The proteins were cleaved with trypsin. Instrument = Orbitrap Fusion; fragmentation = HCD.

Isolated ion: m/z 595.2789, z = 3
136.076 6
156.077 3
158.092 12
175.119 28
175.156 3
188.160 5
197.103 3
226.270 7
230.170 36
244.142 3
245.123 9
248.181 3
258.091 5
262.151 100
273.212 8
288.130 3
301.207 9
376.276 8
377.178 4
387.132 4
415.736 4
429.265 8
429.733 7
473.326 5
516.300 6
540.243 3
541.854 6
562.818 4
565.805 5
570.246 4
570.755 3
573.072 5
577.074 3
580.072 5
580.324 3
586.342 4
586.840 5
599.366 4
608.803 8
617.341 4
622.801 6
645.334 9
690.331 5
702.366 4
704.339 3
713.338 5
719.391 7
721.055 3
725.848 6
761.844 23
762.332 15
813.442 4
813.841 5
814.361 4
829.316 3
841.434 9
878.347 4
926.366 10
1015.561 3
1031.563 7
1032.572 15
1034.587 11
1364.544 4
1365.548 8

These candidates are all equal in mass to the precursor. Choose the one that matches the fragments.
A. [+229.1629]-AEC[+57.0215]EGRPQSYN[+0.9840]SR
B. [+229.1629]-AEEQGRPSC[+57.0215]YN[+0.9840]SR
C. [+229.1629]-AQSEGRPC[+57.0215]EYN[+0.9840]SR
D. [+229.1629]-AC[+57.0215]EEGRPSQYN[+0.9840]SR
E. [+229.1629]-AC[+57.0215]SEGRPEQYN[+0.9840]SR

[+229.1629]-AQSEGRPC[+57.0215]EYN[+0.9840]SR, candidate C. Matching the b and y ions to the spectrum gives 8 for A, 8 for B, 16 for C, 8 for D and 8 for E.

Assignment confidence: very strong
Marked peaks:
175.119 y1
262.151 y2
377.178 y3
540.243 y4
829.316 y6
926.366 y7
570.246 y9^2
301.207 b1
429.265 b2
516.300 b3
645.334 b4
702.366 b5
429.733 b6^2
622.801 b9^2
704.339 b10^2
761.844 b11^2
158.092 y1-NH3
244.142 y2-H2O
245.123 y2-NH3
841.434 b6-NH3
273.212 a1
617.341 a4
258.091 int(PC[+57.0215])
387.132 int(PC[+57.0215]E)
136.076 Y immonium
230.170 tag ion